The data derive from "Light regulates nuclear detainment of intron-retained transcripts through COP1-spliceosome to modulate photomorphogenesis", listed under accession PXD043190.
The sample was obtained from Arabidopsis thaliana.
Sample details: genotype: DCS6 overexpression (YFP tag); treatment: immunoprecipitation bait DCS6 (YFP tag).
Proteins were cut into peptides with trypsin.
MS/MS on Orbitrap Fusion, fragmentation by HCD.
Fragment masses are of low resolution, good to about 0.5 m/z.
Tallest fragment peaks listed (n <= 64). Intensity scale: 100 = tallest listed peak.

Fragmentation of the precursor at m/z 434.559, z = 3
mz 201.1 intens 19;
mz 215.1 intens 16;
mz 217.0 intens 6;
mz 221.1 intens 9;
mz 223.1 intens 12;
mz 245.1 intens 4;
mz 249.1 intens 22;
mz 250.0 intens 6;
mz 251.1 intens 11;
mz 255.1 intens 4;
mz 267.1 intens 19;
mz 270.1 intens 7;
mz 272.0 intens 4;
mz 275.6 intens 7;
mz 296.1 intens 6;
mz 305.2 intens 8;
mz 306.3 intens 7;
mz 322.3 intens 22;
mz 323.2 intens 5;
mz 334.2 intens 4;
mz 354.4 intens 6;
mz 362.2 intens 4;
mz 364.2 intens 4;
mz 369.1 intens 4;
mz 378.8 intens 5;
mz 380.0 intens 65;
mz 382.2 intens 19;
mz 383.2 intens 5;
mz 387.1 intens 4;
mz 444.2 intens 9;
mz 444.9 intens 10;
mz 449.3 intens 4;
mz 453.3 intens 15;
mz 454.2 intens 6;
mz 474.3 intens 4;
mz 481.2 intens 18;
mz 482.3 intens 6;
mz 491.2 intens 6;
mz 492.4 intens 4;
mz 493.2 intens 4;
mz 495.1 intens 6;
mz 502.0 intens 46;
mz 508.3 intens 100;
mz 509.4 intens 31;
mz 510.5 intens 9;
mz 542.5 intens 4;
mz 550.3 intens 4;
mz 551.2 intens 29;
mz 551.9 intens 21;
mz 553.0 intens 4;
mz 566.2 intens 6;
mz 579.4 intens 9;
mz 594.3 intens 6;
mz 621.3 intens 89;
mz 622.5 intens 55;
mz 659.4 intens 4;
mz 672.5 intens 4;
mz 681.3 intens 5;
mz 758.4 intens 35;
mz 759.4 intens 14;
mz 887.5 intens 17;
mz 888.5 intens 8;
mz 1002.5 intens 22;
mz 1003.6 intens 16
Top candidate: SIVDEHIWFR, probability 0.99
Modified residues: none
Formula: C61H88N16O16
Calculated mass: 1300.6564 Da
Intensity explained: 57%
Neutral mass: 1300.655 Da
Cleavage: one end was not made by the enzyme
Fragment annotation:
508.3	y3
621.3	y4
380.0	y5 2+
502.0	y7 2+
758.4	y5
509.4	y3 13C
551.2	y8 2+
1002.5	y7
322.3	y2
201.1	b2
887.5	y6
1003.6	y7 13C
759.4	y5 13C
444.2	y6 2+
888.5	y6 13C
305.2	y2-NH3
681.3	b6